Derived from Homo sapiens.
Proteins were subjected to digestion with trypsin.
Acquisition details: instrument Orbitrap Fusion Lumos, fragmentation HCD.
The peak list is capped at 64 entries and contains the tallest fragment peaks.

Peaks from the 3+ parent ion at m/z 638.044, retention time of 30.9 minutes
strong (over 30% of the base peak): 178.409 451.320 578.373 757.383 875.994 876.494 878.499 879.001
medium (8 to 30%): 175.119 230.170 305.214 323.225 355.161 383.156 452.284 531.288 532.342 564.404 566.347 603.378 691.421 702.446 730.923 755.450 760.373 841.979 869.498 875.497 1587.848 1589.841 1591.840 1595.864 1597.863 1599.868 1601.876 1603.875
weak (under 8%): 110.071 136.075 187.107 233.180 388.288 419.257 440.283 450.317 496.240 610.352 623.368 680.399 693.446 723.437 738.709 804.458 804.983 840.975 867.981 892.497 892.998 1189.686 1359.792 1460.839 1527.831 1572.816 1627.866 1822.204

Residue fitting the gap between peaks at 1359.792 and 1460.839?
The peaks are 101.047 apart, matching threonine (T) with residue mass 101.048.

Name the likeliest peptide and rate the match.
[TMTpro]-FTGLK[TMTpro]PEQVER 0.99

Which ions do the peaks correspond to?
175.119 y1; 305.214 cleaved tag; 452.284 b1; 531.288 y4; 578.373 b5(2+); 610.352 b3; 680.399 y9(2+); 691.421 b7(2+); 723.437 b4; 730.923 y10(2+); 755.450 b8(2+); 757.383 y6; 804.983 b9(2+); 869.498 b10(2+); 1189.686 y7; 1359.792 y9; 1460.839 y10

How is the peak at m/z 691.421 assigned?
Assignment for m/z 691.421: b7(2+), i.e. the first 7 residues (FTGLKPE), charge 2+.

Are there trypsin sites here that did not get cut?
No site was missed.